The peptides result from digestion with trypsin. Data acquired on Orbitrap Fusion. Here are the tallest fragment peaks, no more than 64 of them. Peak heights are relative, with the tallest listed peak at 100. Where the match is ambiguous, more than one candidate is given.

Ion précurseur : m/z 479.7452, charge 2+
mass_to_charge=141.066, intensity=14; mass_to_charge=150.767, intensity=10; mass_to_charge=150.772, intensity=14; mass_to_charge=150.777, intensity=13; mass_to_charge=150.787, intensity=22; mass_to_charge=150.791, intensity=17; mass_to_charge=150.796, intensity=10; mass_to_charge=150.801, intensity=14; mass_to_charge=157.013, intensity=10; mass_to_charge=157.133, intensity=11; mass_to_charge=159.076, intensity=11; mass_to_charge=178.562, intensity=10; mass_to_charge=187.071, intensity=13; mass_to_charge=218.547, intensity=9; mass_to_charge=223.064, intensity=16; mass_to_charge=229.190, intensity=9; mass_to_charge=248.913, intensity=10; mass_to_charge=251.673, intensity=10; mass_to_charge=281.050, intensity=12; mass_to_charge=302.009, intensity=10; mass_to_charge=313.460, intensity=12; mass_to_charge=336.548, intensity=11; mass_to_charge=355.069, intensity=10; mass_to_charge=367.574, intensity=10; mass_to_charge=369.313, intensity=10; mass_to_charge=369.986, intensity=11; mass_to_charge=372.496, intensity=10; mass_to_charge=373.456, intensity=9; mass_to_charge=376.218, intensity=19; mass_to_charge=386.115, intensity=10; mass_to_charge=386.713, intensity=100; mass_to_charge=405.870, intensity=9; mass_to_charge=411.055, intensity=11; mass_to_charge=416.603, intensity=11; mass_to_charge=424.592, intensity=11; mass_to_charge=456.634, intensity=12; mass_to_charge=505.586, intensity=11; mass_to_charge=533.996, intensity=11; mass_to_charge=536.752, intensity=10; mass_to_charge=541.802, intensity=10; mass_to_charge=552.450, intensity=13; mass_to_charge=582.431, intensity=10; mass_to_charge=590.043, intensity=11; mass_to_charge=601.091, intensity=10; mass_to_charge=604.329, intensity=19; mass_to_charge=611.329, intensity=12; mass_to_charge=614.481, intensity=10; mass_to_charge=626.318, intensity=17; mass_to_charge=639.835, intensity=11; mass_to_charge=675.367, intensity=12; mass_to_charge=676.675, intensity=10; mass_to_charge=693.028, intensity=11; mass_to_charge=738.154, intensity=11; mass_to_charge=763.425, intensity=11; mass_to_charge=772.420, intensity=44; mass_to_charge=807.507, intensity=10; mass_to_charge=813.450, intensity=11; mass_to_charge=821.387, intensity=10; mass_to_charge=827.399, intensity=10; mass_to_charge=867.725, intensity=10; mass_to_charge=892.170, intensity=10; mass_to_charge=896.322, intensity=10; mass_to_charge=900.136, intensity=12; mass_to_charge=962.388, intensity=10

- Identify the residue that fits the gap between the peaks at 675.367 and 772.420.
  The distance between the peaks is 97.053, which fits the residue mass of proline (P), 97.053.

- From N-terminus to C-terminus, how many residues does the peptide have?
  9 amino acid residues.

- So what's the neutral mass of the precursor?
  Result 957.476 Da; calc: (m/z − 1.00728) × 2.

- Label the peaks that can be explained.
  376.218 -> y3, 604.329 -> y5, 675.367 -> y6, 772.420 -> y7, 386.713 -> y7++, 187.071 -> b2, 159.076 -> a2, 626.318 -> int(PAIDTQ)

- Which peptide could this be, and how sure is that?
  GEPAIDTQK, 0.99

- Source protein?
  CS domain-containing protein (CHLRE_17g711650v5, A0A2K3CPM2), residues 272 to 280.

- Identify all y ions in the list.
  y3, y5, y6 and y7.

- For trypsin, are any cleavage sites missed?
  Count: 0.

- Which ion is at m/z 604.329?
  mz=604.329; ion=y5; description=the last 5 residues (IDTQK), charge 1+